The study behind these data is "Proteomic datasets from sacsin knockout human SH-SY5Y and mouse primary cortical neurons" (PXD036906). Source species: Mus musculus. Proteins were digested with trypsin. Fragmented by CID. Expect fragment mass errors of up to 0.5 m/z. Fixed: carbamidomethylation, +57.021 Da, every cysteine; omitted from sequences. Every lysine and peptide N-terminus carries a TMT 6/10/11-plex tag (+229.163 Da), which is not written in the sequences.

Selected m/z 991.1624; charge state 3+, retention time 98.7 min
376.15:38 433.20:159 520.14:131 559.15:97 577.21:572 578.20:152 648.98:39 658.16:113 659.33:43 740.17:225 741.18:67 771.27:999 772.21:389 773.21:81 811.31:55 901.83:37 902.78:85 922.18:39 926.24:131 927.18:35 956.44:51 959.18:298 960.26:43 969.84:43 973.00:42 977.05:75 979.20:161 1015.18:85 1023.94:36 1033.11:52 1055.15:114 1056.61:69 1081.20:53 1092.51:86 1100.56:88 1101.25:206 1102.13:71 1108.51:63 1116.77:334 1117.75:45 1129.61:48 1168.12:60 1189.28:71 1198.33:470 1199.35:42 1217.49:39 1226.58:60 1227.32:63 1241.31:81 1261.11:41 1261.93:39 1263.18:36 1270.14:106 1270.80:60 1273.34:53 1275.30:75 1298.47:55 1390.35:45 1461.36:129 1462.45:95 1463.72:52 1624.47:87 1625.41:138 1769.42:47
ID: ELWIPFNSEDSQQLEDAYGSGK (secure, 99%)
Chemical formula: C127[13C]8H201N29[15N]2O44
Precursor mass error: +0.0 ppm
Intensity explained: 72%
Stretches of unproven order: E1-W3, P5-F6, S8-Q13
Annotated peaks: 376.15 [y1] | 433.20 [y2] | 520.14 [y3] | 559.15 [y4-H2O] | 577.21 [y4] | 578.20 [y4 isotope] | 658.16 [b3] | 659.33 [b3 isotope] | 740.17 [y5] | 741.18 [y5 isotope] | 771.27 [b4] | 772.21 [b4 isotope] | 811.31 [y6] | 902.78 [b13 2+] | 926.24 [y7] | 927.18 [y7 isotope] | 959.18 [b14 2+] | 969.84 [y16-H2O 2+] | 979.20 [y16 2+] | 1055.15 [y8] | 1092.51 [y18-NH3 2+ or y18-H2O 2+] | 1101.25 [y18 2+] | 1116.77 [b17 2+] | 1129.61 [b7] | 1198.33 [b18 2+] | 1217.49 [b19-H2O 2+] | 1226.58 [b19 2+] | 1241.31 [y20-H2O 2+] | 1261.11 [b20-H2O 2+] | 1270.14 [b20 2+]